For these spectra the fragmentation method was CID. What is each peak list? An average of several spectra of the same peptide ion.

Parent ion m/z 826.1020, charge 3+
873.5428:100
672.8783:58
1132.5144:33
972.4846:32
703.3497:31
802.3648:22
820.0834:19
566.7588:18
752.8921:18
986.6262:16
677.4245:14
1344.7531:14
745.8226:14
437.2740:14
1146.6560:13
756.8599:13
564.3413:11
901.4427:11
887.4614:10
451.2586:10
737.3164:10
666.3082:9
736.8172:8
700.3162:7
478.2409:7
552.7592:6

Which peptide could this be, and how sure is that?
KPC(+57.02)FGLPTAC(+57.02)PTC(+57.02)LPVLLYLR
Match probability: 0.99

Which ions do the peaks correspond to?
  437.2740 y7²⁺
  451.2586 y3
  564.3413 y4
  566.7588 b10²⁺
  672.8783 y11²⁺
  677.4245 y5
  703.3497 b6
  736.8172 b13-H2O²⁺
  737.3164 b13-NH3²⁺
  745.8226 b13²⁺
  752.8921 y12²⁺
  802.3648 b14²⁺
  820.0834 p-H2O³⁺
  873.5428 y7
  887.4614 y15²⁺
  901.4427 b8
  972.4846 b9
  986.6262 y8
  1132.5144 b10
  1146.6560 y9
  1344.7531 y11

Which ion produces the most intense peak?
The identity of the m/z 873.5428 peak is y7: the last 7 residues (PVLLYLR), charge 1+.

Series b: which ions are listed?
b6, b8, b9, b10, b13 and b14.